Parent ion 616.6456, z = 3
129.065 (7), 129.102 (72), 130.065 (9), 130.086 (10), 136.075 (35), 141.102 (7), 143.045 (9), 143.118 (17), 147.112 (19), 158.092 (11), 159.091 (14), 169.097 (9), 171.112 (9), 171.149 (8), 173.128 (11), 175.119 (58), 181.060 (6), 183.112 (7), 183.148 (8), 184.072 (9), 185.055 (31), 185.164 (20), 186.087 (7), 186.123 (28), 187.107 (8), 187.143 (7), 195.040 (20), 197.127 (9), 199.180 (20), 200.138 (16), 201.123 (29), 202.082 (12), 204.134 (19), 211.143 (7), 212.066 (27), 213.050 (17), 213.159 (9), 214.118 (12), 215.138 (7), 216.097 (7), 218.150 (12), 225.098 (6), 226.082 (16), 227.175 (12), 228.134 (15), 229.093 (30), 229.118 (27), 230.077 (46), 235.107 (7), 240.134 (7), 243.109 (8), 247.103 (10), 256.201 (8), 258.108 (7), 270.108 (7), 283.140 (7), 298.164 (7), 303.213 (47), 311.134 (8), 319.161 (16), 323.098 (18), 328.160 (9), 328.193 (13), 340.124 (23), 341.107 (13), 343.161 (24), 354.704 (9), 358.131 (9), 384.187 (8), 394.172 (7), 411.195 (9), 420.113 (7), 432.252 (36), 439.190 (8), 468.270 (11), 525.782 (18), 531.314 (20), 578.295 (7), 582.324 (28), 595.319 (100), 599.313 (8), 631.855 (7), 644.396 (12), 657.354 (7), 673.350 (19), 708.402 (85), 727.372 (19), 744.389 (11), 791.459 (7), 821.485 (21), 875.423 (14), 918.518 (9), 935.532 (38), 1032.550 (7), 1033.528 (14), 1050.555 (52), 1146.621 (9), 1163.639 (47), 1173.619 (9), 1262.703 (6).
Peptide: DNQNNVLDNLLYEKR - 99%
Elemental formula: C78H126N24O28; Calculated monoisotopic mass: 1846.9173 Da; Precursor error: -1.3 ppm; Explained intensity: 61%; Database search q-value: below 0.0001; Organism: Phaeodactylum tricornutum; Measured neutral mass: 1846.915 Da; Stretches of unproven order: D1-N2
Identified fragments: 136.08 is imm(Y), 158.09 is y1-17, 175.12 is y1, 185.16 is internal-VL-28, 186.12 is internal-NV-28, 199.18 is internal-LL-28, 200.14 is internal-NL-28, 201.12 is internal-LD-28, 202.08 is a2, 212.07 is b2-18, 213.05 is b2-17, 213.16 is internal-VL, 214.12 is internal-NV, 227.18 is internal-LL, 228.13 is internal-NL, 229.09 is internal-NN, 229.12 is internal-LD, 230.08 is b2, 243.11 is internal-NQ, 298.16 is y4(2+), 303.21 is y2, 328.16 is internal-NNV, 340.12 is b3-18, 341.11 is b3-17, 343.16 is internal-LDN, 354.70 is y5(2+), 358.13 is b3, 432.25 is y3, 468.27 is y7(2+), 525.78 is y8(2+), 578.30 is y4-17, 582.32 is y9(2+), 595.32 is y4, 631.86 is y10(2+), 708.40 is y5, 821.49 is y6, 935.53 is y7, 1032.55 is y8-18, 1033.53 is y8-17, 1050.56 is y8, 1146.62 is y9-17, 1163.64 is y9, 1262.70 is y10

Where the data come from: Species: Phaeodactylum tricornutum. Conditions of this sample: material: cells. The digest was prepared with trypsin. Acquired on Q Exactive Plus.